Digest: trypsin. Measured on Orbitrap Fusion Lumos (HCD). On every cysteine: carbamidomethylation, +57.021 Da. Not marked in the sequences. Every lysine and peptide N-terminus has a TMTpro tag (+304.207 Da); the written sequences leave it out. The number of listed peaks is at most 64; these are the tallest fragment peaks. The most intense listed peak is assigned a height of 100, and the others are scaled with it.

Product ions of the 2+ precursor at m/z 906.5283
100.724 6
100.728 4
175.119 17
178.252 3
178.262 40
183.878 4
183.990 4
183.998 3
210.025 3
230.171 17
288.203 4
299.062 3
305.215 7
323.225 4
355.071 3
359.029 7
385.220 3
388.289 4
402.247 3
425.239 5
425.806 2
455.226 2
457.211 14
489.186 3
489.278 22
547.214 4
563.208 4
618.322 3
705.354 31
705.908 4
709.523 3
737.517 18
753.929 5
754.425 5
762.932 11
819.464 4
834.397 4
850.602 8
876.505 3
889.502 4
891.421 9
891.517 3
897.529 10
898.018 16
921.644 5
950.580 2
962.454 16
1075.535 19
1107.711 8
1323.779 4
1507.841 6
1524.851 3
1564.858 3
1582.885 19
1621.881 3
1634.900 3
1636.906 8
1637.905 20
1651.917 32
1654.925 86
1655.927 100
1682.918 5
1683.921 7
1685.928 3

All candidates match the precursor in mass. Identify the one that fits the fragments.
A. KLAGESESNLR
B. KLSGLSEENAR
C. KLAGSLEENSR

Answer: A

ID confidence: 0.99
Matched peaks: 705.35 (y6), 489.28 (y4), 1075.54 (y10), 737.52 (b1), 175.12 (y1), 898.02 (prec-NH3²⁺), 962.45 (y9), 762.93 (b9²⁺), 897.53 (prec-H2O²⁺), 891.42 (y8), 1107.71 (b5), 850.60 (b2), 305.22 (tag ion), 754.43 (b9-H2O²⁺ iso1), 921.64 (b3), 753.93 (b9-H2O²⁺), 819.46 (b10²⁺), 1323.78 (b7), 705.91 (b8²⁺), 834.40 (y7), 288.20 (y2), 402.25 (y3), 709.52 (a1), 618.32 (y5), 385.22 (y3-NH3), 1524.85 (b9)